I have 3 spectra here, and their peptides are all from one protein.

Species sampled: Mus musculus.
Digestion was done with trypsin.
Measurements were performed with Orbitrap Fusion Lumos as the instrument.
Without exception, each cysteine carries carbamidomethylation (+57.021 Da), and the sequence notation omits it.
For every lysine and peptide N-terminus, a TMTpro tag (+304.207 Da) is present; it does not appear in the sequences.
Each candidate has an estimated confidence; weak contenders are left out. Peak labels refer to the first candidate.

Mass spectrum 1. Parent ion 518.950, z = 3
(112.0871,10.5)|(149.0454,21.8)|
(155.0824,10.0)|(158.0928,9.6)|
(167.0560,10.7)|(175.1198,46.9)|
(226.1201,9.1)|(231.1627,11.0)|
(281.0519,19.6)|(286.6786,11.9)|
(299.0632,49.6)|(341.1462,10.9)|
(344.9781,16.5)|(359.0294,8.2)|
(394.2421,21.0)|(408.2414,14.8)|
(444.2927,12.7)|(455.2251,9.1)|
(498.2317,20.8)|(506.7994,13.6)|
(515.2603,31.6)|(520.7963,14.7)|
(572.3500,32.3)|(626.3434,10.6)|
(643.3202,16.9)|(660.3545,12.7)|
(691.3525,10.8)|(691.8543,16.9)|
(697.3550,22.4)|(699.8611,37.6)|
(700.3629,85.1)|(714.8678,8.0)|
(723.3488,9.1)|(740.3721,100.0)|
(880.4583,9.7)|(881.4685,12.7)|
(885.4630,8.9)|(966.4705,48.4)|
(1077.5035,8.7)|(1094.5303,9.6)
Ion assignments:
- y_1 +R, 175.1198
- y_5, 515.2603
- y_7 +GA, 643.3202
- y_8 +P, 740.3721
- y_10 +PE, 966.4705
- y_11 +Q, 1094.5303
- b_1 2+ +R, 231.1627
- b_4 2+ +QPE, 408.2414
- b_7 2+ +PGA, 520.7963
- b_10 2+ +PGG, 626.3434
- y_1-NH3, 158.0928
- y_5-NH3, 498.2317
- y_8-NH3, 723.3488
- y_11-NH3, 1077.5035
- b_2-NH3, 572.3500
- b_2-NH3 2+, 286.6786
- int PG, 155.0824
- int QP, 226.1201
- int PGGE, 341.1462
- immonium R-NH3, 112.0871
Shortlist:
1. RQPEPGAPGGER - 0.99

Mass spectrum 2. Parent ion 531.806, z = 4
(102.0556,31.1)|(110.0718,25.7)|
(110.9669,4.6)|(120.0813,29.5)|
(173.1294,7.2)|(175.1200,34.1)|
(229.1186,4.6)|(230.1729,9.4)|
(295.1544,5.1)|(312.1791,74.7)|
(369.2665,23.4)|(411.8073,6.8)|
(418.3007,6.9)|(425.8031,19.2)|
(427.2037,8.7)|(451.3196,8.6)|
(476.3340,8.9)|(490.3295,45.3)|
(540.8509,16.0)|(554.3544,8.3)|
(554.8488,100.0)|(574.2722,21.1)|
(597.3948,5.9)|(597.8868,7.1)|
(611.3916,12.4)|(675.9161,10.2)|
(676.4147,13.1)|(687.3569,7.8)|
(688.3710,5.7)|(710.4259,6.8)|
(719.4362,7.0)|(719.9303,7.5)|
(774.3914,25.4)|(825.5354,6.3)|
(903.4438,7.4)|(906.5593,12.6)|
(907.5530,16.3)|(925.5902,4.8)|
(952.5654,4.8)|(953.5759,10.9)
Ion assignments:
- y_1 +R, 175.1200
- y_2 +H, 312.1791
- y_3 +D, 427.2037
- y_4 +F, 574.2722
- y_5 +L, 687.3569
- y_6 +S, 774.3914
- y_7 +E, 903.4438
- b_1 2+ +K, 369.2665
- b_2 2+ +L, 425.8031
- b_3 2+ +E, 490.3295
- b_4 2+ +E, 554.8488
- b_5 2+ +I, 611.3916
- b_6 2+ +E, 675.9161
- b_7 2+ +S, 719.4362
- y_2-NH3, 295.1544
- b_7-H2O 2+, 710.4259
- immonium E, 102.0556
- immonium H, 110.0718
- immonium F, 120.0813
- b_6 2+ isotope, 676.4147
Shortlist:
1. KLEEIESLFDHR - 0.99

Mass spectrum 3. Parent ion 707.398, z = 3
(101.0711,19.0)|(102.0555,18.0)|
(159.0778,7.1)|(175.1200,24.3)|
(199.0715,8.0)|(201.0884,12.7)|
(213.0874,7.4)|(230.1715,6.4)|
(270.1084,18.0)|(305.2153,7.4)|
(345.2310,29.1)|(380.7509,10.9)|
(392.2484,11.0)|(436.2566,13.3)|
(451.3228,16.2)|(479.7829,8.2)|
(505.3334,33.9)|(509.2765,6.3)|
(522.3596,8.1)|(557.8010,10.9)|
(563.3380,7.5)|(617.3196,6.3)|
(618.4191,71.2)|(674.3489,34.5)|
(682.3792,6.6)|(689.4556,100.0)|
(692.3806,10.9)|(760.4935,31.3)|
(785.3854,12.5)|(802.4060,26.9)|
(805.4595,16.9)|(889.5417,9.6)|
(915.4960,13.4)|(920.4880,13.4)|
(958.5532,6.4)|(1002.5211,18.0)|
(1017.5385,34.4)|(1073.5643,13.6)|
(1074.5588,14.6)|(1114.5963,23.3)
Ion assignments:
- y_1 +R, 175.1200
- y_6, 674.3489
- y_7 +Q, 802.4060
- y_8 +L, 915.4960
- y_9 +S, 1002.5211
- y_10 +A, 1073.5643
- b_1 +S, 392.2484
- b_2 +L, 505.3334
- b_3 +L, 618.4191
- b_4 +A, 689.4556
- b_5 +A, 760.4935
- b_6 +E, 889.5417
- y_7-NH3, 785.3854
- b_7-H2O, 958.5532
- int SA, 159.0778
- int AE, 201.0884
- immonium Q, 101.0711
- immonium E, 102.0555
- tag ion, 305.2153
- y_10 isotope, 1074.5588
Shortlist:
1. SLLAAESAASLQGAELER - 0.90

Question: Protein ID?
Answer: Proton myo-inositol cotransporter (Slc2a13, Q3UHK1).

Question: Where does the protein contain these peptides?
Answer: RQPEPGAPGGER (26-37), SLLAAESAASLQGAELER (38-55), KLEEIESLFDHR (590-601).

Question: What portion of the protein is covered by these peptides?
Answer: Covered: 42 of 637 residues = 7%.